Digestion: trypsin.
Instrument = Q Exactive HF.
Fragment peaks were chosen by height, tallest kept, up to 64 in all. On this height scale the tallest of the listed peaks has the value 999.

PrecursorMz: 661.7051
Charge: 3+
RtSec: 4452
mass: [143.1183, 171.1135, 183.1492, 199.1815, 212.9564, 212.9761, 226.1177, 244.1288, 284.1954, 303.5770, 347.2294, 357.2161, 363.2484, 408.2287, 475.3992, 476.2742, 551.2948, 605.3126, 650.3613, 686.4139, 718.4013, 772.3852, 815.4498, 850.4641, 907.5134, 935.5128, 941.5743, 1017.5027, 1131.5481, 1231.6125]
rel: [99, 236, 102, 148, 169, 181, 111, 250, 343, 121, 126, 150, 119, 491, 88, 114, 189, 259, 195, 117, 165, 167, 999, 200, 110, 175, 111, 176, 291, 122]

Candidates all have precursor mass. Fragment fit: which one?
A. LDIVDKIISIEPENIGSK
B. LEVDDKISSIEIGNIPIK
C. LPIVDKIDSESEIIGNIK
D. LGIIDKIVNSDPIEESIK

Option D. Matched fragment ions of the b and y series: 2 for A, 1 for B, 1 for C and 12 for D.

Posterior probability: 0.99
Fragment matches: y3 (347.2294), y4 (476.2742), y5 (605.3126), y6 (718.4013), y7 (815.4498), y7²⁺ (408.2287), y9 (1017.5027), y10 (1131.5481), y15²⁺ (850.4641), y17²⁺ (935.5128), b2 (171.1135), b3 (284.1954), a2 (143.1183), int(DK) (244.1288), int(IDK) (357.2161)